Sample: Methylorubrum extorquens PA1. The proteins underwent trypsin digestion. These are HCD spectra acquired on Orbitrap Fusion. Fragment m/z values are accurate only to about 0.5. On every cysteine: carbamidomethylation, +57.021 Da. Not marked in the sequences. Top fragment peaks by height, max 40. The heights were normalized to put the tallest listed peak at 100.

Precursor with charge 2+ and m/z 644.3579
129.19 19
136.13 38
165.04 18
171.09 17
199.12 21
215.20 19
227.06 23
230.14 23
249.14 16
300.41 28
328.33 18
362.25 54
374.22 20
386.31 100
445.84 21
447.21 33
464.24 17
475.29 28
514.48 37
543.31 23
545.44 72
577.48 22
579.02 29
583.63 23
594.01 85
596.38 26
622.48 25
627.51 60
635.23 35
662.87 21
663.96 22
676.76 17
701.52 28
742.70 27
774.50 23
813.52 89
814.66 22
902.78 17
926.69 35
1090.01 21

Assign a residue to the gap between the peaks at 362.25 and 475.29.
The residue mass of leucine or isoleucine (L/I) is 113.08, which matches the gap of 113.04.

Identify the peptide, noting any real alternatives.
- TPYIADLKPGGR, very strong

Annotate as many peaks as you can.
imm. Y (136.13), a2 (171.09), b2 (199.12), y2-NH3 (215.20), b3 (362.25), y4 (386.31), b4 (475.29), y5 (514.48), y10^2 (545.44), y11^2 (594.01), y6 (627.51), p-H2O^2 (635.23), b7 (774.50), y8 (813.52), y8 13C (814.66), y9 (926.69)

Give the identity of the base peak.
Identity of m/z 386.31: y4 - the last 4 residues (PGGR), charge 1+.